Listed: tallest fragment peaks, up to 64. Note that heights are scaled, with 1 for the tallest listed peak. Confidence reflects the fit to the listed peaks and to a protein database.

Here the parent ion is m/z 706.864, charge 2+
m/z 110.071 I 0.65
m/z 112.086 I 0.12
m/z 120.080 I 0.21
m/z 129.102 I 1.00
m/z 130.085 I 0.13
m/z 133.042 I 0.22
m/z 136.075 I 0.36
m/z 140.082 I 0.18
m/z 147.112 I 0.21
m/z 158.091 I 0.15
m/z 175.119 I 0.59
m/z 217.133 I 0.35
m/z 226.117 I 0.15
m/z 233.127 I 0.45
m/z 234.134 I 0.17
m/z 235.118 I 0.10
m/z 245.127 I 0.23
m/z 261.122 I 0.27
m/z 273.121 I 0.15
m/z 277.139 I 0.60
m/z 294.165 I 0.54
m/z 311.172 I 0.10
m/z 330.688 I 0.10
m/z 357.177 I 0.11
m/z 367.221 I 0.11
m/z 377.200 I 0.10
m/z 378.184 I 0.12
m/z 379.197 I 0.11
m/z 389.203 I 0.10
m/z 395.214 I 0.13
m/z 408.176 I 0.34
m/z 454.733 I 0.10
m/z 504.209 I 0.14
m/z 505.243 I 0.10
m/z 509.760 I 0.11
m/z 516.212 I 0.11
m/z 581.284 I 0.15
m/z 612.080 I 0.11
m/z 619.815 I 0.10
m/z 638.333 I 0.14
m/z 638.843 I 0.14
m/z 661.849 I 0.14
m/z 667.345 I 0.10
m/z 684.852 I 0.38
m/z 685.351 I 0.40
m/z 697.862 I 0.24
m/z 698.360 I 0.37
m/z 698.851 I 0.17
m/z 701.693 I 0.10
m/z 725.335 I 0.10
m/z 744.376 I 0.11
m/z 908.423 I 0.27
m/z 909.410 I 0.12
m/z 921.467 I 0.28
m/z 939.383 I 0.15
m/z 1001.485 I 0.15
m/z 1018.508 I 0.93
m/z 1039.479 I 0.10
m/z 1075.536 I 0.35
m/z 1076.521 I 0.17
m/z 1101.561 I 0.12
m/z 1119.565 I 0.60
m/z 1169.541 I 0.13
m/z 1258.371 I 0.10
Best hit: HRTPPAFTLGC[+57.0215]R (confidence 99%)
Calculated monoisotopic mass: 1411.7143 Da
Intensity explained: 45%
Cleavages seen: 7 of 11
Neutral mass: 1411.713 Da
Stretches of unproven order: P5-A6, F7-T8, L9-C11
Identified fragments:
110.071 imm H
112.086 imm R-NH3
120.080 imm F
133.042 imm C(cam)
158.091 y1-NH3
175.119 y1
277.139 b2-NH3
294.165 b2
330.688 b6++
367.221 a3
377.200 b3-H2O
378.184 b3-NH3
395.214 b3
454.733 b8++
509.760 y9++
619.815 b11++
638.333 y11++
697.862 parent-H2O++
698.360 parent-NH3++
921.467 y8
1001.485 y9-NH3
1018.508 y9
1101.561 y10-H2O
1119.565 y10

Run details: Experimental condition: run type: standard. Fragmentation was carried out by HCD. Sample: chemically synthesised peptides.